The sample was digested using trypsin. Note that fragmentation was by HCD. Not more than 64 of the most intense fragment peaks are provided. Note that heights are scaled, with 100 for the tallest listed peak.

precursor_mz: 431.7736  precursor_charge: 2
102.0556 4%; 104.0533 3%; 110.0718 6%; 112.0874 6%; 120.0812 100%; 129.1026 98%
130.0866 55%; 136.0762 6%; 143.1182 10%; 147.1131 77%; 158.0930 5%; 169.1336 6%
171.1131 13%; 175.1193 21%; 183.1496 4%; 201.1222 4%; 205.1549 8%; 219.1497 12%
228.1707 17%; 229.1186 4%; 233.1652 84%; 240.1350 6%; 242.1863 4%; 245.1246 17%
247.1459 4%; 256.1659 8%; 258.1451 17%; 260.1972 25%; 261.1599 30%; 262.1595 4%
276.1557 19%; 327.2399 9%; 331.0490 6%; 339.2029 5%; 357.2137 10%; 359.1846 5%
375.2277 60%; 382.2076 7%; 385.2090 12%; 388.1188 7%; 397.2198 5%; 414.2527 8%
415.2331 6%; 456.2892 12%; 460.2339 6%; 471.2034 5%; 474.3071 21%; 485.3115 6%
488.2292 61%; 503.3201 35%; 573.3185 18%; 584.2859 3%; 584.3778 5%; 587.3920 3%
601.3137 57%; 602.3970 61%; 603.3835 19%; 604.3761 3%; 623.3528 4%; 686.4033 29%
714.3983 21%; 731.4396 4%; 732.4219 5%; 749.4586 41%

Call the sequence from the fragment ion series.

A neutral mass of 861.533 Da follows from the precursor at m/z 431.7736 with charge 2+.

Series: y; read from: C-terminus; start: water plus a proton (19.018):
y1 147.1131: +128.0953 = K
y2 276.1557: +129.0426 = E
y3 375.2277: +99.0720 = V
y4 503.3201: +128.0924 = K
y6 749.4586: +246.1385 = a gap that could be F + V
From: last y ion; to: whole peptide (MH+); difference: 113.08 = L/I

Reading from the N-terminal end, the b series starts at a proton (1.007):
b2 261.1599: +260.1526 = a gap that could be F + L/I
b 587.3920: +326.2321 = unidentified residues
Taking water and the last b ion from MH+ leaves 257.14 = a gap that could be E + K, or R + T

Between the cleavages of b 261.1599 and y 749.4586, by the precursor mass: 147.07 = F
Between the cleavages of b 261.1599 and y 503.3201, by the precursor mass: 99.07 = V

Answer: the peptide is LFVKVEK, with calculated mass 861.532 Da. The steps do not tell L from I, so the letters chosen there are not shown by the ladders.

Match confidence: firm, 99%
Marked peaks: y1 at 147.1131, y2 at 276.1557, y3 at 375.2277, y4 at 503.3201, y6 at 749.4586, b2 at 261.1599, b5 at 587.3920, y1-H2O at 129.1026, y1-NH3 at 130.0866, y2-H2O at 258.1451, y3-H2O at 357.2137, y4-H2O at 485.3115, y5-H2O at 584.3778, y6-H2O at 731.4396, a2 at 233.1652, internal VE-CO at 201.1222, internal FV-CO at 219.1497, internal VK at 228.1707, internal VE at 229.1186, internal FV at 247.1459, internal VKV at 327.2399, internal FVKV at 474.3071, E immonium at 102.0556, F immonium at 120.0812
Likely also present: RAMELLK, charge 2, m/z 430.75; its peaks: y2 at 260.1972, b3 at 359.1846, b4 at 488.2292, b5 at 601.3137, b6 at 714.3983